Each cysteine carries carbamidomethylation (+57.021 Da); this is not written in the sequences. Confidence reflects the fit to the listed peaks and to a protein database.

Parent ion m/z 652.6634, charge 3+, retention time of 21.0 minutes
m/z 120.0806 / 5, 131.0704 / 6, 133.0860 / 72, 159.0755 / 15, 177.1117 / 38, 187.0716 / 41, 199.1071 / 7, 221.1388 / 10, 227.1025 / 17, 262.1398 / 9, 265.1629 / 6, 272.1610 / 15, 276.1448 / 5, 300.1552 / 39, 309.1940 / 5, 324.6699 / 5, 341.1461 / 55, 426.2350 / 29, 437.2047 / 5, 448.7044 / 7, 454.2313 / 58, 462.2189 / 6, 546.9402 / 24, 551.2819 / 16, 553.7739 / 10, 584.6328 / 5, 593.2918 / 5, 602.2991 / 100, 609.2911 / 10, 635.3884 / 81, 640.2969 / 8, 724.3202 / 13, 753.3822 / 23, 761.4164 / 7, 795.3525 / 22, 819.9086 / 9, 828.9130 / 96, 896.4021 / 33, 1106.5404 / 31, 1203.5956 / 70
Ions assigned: 120.0806 -> imm(F); 159.0755 -> a2+; 187.0716 -> b2+; 199.1071 -> internal PE-CO; 227.1025 -> internal PE; 262.1398 -> y2+; 272.1610 -> a3+; 300.1552 -> b3+; 341.1461 -> internal PEN; 448.7044 -> y8++; 454.2313 -> internal IPEN; 462.2189 -> y4+; 551.2819 -> internal PENLP; 553.7739 -> y10++; 593.2918 -> y11-H2O++; 602.2991 -> y11++; 609.2911 -> y5+; 640.2969 -> b6+; 724.3202 -> y6+; 753.3822 -> b7+; 795.3525 -> y7+; 819.9086 -> y15-H2O++; 828.9130 -> y15++; 896.4021 -> y8+; 1106.5404 -> y10+; 1203.5956 -> y11+
Interpretation: DAIPENLPPLTADFAEDK - confident, 99%
Chemical formula: C87H134N20O31 | Monoisotopic mass: 1954.9524 Da | Mass error: +8.2 ppm | Bonds covered: 11 of 17 | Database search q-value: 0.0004 | Order not fixed by the main ion series: D1-A2, P4-N6, P9-L10, A15-E16, D17-K18

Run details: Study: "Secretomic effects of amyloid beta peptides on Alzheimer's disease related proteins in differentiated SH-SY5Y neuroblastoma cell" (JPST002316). The sample originates from Homo sapiens. Sample details: strain: SH-SY5Y; material: culture medium (secretome); differentiation: retinoic acid and BDNF; dose: 100 µg/mL; medium: DMEM with 10% FBS; method: nanoLC ZenoTOF 7600 DDA. Proteins were proteolysed with trypsin. The method of fragmentation was HCD.